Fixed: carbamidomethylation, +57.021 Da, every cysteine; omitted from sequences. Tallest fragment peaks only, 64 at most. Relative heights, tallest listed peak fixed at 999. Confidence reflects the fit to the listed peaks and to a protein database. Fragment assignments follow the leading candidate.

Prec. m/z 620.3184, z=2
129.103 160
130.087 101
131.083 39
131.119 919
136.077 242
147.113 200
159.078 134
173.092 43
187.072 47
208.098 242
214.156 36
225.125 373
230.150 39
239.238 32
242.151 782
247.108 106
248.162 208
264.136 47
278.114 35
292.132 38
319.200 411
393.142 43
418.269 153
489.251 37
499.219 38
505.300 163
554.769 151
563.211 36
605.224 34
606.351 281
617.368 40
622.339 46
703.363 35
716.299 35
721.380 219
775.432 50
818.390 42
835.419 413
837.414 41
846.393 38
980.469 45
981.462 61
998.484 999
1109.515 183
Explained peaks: 147.113 (y1), 248.162 (y2), 319.200 (y3), 418.269 (y4), 505.300 (y5), 606.351 (y6), 721.380 (y7), 835.419 (y8), 998.484 (y9), 242.151 (b2), 129.103 (y1-H2O), 130.087 (y1-NH3), 230.150 (y2-H2O), 703.363 (y7-H2O), 818.390 (y8-NH3), 980.469 (y9-H2O), 981.462 (y9-NH3), 1109.515 (y10-NH3), 554.769 (y10-H2O^2), 225.125 (b2-NH3), 214.156 (a2), 173.092 (internal-AT), 264.136 (internal-QY-CO), 278.114 (internal-YN), 292.132 (internal-QY), 393.142 (internal-YND), 136.077 (immonium Y)
Call: LQYNDTSVATK (confident, 99%)
Elemental formula: C53H86N14O20; Intensity explained: 74%; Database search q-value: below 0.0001; Neutral mass: 1238.622 Da; Order not fixed by the main ion series: L1-Q2

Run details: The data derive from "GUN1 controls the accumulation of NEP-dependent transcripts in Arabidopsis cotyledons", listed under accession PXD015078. Source species: Arabidopsis thaliana. Recorded for this sample: strain: Col-0; genotype: wild type; material: seedlings (cotyledons); treatment: lincomycin; time: 6 days after sowing; extract: soluble protein fraction. The digesting enzyme was trypsin. Instrument used: Q Exactive.